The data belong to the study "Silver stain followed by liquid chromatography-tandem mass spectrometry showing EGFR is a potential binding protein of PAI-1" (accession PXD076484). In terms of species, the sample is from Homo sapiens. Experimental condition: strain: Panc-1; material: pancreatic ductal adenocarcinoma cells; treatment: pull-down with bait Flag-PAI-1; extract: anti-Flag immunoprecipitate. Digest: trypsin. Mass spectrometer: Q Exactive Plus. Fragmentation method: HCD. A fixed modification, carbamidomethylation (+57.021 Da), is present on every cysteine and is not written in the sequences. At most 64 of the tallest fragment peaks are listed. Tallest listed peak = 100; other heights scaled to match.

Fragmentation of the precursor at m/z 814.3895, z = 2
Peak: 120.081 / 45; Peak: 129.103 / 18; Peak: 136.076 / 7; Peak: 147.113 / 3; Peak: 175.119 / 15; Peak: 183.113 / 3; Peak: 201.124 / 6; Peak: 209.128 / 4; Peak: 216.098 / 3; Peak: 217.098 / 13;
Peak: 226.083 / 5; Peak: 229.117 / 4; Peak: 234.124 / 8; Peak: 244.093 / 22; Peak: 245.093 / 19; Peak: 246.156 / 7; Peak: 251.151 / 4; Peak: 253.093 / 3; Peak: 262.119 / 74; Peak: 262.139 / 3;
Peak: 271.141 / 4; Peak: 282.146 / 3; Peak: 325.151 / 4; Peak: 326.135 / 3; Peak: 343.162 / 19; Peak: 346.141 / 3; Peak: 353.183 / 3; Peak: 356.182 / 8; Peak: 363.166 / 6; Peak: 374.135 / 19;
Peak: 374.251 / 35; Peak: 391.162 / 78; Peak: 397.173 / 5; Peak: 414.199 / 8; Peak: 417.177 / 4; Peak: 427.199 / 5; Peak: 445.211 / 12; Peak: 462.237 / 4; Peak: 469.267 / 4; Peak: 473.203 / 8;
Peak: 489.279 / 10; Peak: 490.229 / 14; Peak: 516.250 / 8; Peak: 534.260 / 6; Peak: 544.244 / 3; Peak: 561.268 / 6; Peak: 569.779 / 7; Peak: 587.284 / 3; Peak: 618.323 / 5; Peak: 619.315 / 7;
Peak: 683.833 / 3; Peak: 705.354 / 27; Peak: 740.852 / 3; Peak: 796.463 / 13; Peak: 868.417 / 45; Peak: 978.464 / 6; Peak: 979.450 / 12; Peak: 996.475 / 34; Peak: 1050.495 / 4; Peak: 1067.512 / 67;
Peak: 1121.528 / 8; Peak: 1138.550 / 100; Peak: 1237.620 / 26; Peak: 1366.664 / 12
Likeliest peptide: FNEVAAQYSEDKAR
Estimated probability: 0.99
Mods: none; Calculated monoisotopic mass: 1626.7638 Da; Share of listed intensity explained: 87%; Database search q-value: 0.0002; From protein: Peptidyl-prolyl cis-trans isomerase NIMA-interacting 4 (PIN4, Q9Y237); Precursor neutral mass: 1626.764 Da; Order not fixed by the main ion series: none
Ion assignments:
  175.12 y1
  246.16 y2
  374.25 y3
  489.28 y4
  618.32 y5
  705.35 y6
  868.42 y7
  996.48 y8
  1067.51 y9
  534.26 y9++
  1138.55 y10
  569.78 y10++
  1237.62 y11
  619.32 y11++
  1366.66 y12
  683.83 y12++
  740.85 y13++
  262.12 b2
  391.16 b3
  490.23 b4
  561.27 b5
  978.46 y8-H2O
  979.45 y8-NH3
  1050.50 y9-NH3
  1121.53 y10-NH3
  245.09 b2-NH3
  374.14 b3-NH3
  473.20 b4-NH3
  544.24 b5-NH3
  234.12 a2
  363.17 a3
  462.24 a4
  201.12 int(EV-CO)
  216.10 int(NE-CO)
  226.08 int(NE-H2O)
  229.12 int(EV)
  244.09 int(NE)
  271.14 int(AAQ)
  325.15 int(NEV-H2O)
  343.16 int(NEV)
  414.20 int(NEVA)
  120.08 imm F
  136.08 imm Y